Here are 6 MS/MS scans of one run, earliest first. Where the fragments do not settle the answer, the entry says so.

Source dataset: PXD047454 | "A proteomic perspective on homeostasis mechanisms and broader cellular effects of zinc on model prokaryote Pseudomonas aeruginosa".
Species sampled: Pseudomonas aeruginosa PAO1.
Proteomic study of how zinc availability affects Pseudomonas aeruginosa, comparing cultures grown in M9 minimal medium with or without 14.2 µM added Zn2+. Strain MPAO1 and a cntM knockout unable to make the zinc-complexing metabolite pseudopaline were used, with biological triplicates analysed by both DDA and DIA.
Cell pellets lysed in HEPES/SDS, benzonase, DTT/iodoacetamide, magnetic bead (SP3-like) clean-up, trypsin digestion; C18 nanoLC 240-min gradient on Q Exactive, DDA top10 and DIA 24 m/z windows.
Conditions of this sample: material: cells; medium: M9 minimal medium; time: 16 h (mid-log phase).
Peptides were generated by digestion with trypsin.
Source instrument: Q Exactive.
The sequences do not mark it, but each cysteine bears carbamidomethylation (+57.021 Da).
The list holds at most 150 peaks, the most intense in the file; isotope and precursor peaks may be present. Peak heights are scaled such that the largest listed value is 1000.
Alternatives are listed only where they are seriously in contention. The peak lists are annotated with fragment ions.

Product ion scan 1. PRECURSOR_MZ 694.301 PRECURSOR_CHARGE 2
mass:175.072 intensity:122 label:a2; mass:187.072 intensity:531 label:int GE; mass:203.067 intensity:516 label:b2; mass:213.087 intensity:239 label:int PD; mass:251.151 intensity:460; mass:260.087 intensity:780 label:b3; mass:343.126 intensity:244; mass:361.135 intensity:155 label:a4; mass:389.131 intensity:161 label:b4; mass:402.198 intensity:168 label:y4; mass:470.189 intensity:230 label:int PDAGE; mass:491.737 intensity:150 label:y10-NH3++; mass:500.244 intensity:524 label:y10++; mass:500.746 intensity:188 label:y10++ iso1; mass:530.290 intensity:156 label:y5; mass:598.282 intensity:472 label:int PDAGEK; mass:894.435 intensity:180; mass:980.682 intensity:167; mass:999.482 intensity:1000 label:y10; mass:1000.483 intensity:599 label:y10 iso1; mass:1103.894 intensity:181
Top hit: SDGEPDAGEKPAQS [90%]
Modified residues: none | Explained intensity: 83% | Bonds covered: 5 of 13

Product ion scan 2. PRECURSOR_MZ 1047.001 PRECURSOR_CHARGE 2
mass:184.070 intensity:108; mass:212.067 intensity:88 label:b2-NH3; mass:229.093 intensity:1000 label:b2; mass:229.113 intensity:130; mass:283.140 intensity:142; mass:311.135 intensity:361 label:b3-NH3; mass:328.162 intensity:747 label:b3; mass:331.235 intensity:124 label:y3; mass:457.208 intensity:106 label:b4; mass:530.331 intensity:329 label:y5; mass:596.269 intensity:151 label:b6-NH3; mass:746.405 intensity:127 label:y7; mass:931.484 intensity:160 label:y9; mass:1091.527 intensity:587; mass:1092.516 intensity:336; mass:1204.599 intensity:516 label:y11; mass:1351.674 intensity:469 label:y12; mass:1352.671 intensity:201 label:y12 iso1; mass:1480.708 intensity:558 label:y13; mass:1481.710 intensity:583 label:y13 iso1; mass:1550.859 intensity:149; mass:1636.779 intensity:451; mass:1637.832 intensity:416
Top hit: NNVEGVEFICANTDAQALK [99%]
Modified residues: only the fixed ones | Explained intensity: 70% | Bonds covered: 10 of 18

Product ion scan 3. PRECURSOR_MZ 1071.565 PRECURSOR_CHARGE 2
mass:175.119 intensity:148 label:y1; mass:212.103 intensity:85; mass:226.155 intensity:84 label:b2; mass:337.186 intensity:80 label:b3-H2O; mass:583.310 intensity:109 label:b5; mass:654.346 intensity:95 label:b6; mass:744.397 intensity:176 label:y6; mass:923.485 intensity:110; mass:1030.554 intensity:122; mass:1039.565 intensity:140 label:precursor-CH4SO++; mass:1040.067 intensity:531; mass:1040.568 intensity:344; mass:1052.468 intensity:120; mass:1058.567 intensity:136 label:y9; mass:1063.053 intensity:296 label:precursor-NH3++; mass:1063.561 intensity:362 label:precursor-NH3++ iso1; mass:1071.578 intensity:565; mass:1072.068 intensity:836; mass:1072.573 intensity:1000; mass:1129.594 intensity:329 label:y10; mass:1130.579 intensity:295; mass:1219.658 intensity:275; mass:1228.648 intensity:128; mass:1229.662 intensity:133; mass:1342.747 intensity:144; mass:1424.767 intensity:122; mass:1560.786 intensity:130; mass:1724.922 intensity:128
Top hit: KPELDAM[+15.9949]LVAQSVAQQLER [90%]
Modified residues: oxidation on M7 | Explained intensity: 28% | Bonds covered: 7 of 18

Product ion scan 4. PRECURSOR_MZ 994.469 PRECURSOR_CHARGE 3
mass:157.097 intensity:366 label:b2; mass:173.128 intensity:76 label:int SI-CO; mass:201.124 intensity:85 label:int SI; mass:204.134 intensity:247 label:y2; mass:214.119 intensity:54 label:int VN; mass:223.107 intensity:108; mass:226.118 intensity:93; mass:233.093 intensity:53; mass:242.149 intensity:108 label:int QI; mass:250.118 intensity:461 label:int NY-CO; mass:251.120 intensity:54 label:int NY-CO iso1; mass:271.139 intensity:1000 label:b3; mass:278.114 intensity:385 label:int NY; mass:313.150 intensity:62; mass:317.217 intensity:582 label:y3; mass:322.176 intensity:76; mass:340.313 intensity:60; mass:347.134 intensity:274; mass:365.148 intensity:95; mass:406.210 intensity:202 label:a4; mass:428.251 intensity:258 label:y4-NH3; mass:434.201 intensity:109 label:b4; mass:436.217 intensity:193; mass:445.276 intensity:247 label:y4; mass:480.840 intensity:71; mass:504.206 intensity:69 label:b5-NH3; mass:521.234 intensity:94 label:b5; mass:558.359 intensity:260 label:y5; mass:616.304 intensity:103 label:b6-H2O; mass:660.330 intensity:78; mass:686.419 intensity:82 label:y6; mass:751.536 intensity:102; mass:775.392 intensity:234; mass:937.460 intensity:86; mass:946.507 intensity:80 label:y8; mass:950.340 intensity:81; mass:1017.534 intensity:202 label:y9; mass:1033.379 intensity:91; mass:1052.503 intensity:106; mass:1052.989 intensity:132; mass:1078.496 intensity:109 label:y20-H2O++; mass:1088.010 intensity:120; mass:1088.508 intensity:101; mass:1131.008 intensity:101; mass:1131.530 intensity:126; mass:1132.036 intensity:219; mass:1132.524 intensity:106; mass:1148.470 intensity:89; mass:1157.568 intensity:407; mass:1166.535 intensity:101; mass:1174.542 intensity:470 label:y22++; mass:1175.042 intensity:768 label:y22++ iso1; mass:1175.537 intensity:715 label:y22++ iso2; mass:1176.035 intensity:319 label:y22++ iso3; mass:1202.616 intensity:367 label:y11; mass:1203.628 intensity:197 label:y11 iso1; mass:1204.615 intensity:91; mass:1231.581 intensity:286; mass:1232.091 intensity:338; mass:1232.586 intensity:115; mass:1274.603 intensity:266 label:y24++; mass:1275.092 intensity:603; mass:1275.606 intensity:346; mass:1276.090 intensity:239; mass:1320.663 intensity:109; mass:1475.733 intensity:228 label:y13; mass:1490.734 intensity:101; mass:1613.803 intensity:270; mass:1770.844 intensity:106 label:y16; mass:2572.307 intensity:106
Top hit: GVNYSISSACATSAHCIGQAMEQIQLGK [99%]
Modified residues: only the fixed ones | Explained intensity: 59% | Bonds covered: 15 of 27

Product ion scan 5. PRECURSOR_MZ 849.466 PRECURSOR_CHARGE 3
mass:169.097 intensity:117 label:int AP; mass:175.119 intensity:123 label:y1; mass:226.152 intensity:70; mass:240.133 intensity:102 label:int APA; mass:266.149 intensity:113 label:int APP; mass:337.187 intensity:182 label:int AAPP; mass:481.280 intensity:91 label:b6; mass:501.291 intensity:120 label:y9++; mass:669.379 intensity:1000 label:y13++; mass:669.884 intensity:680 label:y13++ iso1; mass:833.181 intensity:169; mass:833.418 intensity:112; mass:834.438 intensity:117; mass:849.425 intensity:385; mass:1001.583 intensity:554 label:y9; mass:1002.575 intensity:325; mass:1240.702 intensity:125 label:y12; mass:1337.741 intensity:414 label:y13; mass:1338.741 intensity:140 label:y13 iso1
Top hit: LAPAAGAIMAAEAAPPAAPATTLPFVR [60%]; or other [40%]

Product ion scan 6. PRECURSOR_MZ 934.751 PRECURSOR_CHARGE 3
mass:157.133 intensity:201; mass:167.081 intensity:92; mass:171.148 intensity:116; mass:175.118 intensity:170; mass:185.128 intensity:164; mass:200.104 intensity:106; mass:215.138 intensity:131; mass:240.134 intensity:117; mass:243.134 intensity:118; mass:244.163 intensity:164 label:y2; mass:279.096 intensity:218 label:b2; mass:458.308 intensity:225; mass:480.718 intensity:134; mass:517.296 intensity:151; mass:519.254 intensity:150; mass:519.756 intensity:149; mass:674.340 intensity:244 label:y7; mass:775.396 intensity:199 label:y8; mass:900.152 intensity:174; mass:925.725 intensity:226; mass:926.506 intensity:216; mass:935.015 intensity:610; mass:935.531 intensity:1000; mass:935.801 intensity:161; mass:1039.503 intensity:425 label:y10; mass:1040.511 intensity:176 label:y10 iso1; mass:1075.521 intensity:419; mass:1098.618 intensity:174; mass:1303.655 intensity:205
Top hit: YDFPDFDENSIATTFYTTGTTGNPK [60%]; or other [40%]